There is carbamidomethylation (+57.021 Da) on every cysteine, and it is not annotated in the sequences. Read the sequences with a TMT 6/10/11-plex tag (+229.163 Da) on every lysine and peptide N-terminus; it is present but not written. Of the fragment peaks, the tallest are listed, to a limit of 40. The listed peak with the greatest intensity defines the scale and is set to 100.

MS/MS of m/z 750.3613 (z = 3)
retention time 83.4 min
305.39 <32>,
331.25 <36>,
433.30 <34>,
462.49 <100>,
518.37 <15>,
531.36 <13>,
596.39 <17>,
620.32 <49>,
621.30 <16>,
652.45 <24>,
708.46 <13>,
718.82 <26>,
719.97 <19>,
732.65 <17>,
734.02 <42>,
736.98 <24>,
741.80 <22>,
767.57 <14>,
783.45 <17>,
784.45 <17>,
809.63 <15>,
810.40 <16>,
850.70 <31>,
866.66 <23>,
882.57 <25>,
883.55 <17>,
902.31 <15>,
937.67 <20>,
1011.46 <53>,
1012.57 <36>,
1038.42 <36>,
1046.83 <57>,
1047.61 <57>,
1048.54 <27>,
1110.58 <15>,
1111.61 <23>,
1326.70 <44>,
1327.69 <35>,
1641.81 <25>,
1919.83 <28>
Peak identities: 305.39 [y4++] | 331.25 [y2] | 462.49 [y7++] | 620.32 [b3] | 621.30 [b3 iso1] | 734.02 [y12++] | 783.45 [b4] | 882.57 [b5] | 883.55 [b5 iso1] | 902.31 [b13++] | 1011.46 [b6] | 1012.57 [b6 iso1] | 1038.42 [y8] | 1110.58 [b7] | 1326.70 [b9] | 1327.69 [b9 iso1]
First choice: FNEYVEVTDAQDYDRR
Confidence in the match: 99%
Chemical formula: C95[13C]4H146N25[15N]O34
Theoretical neutral mass: 2248.0599 Da
Bond coverage: 10 of 15
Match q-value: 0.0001
Organism: Homo sapiens

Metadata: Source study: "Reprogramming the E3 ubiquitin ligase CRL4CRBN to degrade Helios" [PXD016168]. Organism: Homo sapiens. Sample conditions: run type: fraction series; strain: Jurkat; material: cells; health: T-cell acute lymphoblastic leukemia cell line; time: 4 hours; tmt channels: vehicle (DMSO) x3, ALV1 1 µM, ALV2 1 µM; fraction: 10. Proteolytic enzyme: trypsin. MS/MS on Orbitrap Fusion Lumos, fragmentation by CID. Low-resolution MS/MS; allow 0.5 m/z on fragment masses.